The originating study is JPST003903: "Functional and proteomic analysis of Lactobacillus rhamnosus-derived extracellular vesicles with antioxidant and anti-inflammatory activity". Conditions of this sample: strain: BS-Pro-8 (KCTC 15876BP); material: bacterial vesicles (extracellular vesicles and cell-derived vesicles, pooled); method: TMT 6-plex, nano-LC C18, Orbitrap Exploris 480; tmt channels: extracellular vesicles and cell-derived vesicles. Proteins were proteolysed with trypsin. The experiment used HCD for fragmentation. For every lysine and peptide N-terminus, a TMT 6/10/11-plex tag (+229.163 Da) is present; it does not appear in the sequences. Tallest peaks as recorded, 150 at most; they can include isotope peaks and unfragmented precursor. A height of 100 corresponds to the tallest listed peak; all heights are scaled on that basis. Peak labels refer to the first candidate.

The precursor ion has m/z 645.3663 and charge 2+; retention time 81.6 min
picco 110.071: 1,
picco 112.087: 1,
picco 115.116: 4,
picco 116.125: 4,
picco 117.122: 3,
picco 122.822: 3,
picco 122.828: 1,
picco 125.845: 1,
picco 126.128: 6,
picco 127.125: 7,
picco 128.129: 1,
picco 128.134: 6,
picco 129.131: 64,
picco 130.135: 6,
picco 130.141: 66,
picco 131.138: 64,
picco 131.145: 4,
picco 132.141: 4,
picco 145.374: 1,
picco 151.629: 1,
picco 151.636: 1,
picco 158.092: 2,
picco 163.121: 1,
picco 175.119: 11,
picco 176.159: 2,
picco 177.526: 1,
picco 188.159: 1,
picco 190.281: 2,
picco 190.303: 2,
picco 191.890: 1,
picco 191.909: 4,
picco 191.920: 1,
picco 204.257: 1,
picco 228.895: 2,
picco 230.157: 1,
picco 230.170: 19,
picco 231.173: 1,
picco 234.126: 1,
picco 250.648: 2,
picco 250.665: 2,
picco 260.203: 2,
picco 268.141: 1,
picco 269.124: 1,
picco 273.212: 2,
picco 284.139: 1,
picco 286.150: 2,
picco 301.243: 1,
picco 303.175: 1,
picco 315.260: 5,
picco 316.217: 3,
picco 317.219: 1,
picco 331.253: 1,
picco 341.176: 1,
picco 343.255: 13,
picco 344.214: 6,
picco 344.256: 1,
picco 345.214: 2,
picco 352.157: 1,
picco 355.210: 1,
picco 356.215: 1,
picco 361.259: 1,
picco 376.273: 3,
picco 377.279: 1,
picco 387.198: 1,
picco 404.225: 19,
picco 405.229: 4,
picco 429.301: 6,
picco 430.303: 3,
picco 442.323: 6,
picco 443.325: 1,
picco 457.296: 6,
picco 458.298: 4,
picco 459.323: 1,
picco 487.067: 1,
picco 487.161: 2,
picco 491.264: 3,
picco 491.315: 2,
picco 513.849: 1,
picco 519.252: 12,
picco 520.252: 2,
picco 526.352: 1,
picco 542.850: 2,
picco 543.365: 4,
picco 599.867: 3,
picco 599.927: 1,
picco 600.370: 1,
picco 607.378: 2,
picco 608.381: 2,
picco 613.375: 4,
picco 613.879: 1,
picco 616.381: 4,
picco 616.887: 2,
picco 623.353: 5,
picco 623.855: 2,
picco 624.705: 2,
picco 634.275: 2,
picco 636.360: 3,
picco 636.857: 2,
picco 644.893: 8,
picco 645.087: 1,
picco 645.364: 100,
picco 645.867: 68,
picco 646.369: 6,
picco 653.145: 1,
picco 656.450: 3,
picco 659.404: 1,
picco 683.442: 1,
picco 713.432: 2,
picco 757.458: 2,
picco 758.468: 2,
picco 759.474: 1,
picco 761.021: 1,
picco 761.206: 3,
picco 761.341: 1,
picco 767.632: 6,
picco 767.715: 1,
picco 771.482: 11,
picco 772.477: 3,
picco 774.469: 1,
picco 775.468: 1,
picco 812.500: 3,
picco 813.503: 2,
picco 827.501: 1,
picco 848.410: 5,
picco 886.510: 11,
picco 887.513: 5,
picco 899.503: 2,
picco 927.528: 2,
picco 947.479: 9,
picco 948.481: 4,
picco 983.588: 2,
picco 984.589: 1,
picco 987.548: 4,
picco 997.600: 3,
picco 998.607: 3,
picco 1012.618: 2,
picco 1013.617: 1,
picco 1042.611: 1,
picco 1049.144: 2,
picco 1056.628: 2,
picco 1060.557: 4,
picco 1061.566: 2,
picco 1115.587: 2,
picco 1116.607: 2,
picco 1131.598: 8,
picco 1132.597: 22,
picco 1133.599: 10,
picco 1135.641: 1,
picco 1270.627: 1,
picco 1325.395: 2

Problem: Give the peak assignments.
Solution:
- 175.119: y1
- 303.175: y2
- 404.225: y3
- 519.252: y4
- 634.275: y5
- 848.410: y7
- 947.479: y8
- 343.255: b1
- 442.323: b2
- 543.365: b3
- 656.450: b4
- 771.482: b5
- 886.510: b6
- 987.548: b7
- 158.092: y1-NH3
- 286.150: y2-NH3
- 387.198: y3-NH3
- 315.260: a1
- 636.360: precursor-H2O^2
- 645.364: precursor^2
- 112.087: immonium R-NH3
- 230.170: whole tag
- 126.128: tag reporter
- 127.125: tag reporter
- 128.129: tag reporter
- 128.134: tag reporter
- 129.131: tag reporter
- 130.135: tag reporter
- 130.141: tag reporter
- 131.138: tag reporter
- 131.145: tag reporter
- 132.141: tag reporter iso1
- 231.173: whole tag iso1
- 344.256: b1 iso1
- 405.229: y3 iso1
- 443.325: b2 iso1
- 520.252: y4 iso1
- 636.857: precursor-H2O^2 iso1
- 645.867: precursor^2 iso1
- 646.369: precursor^2 iso2
- 887.513: b6 iso1
- 948.481: y8 iso1

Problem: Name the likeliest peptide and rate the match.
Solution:
#1 LVTLDDTQR, probability 0.99

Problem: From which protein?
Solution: Uncharacterized protein (CYJ91_09975, A0AAP8J0Q7), residues 49 to 57 (not unique: other genes encoding it, 2).

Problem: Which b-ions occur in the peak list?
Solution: b1, b2, b3, b4, b5, b6 and b7.